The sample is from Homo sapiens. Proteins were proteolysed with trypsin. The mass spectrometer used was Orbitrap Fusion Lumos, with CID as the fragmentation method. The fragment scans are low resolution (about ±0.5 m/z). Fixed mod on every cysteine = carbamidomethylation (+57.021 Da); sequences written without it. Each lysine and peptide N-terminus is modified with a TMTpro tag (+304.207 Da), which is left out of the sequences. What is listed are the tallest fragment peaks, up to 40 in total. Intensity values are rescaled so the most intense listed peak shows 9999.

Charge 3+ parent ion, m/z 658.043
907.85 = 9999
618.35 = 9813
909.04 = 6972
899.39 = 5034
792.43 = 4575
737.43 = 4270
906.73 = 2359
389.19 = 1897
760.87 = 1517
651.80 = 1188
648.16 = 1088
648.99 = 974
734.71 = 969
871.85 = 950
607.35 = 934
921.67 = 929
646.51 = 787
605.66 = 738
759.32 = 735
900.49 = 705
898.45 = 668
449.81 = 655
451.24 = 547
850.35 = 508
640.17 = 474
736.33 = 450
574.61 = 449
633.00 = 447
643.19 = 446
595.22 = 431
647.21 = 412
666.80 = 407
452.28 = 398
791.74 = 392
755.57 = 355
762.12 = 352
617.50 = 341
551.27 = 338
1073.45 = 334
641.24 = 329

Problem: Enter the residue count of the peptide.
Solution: Length: 11 residues.

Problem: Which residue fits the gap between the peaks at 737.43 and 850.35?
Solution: The distance between the peaks is 112.92, which fits the residue mass of leucine or isoleucine (L/I), 113.08.

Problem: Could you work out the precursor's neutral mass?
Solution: Neutral mass: 1971.107 Da; formula: (m/z − 1.00728) × 3.

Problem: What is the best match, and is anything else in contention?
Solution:
- FVADLWKDVDR - 99%

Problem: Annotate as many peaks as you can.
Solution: y3 at 389.19; y7^2 at 618.35; y10^2 at 760.87; b2 at 551.27; b4 at 737.43; b5 at 850.35; b7^2 at 734.71; b8^2 at 792.43; b10^2 at 899.39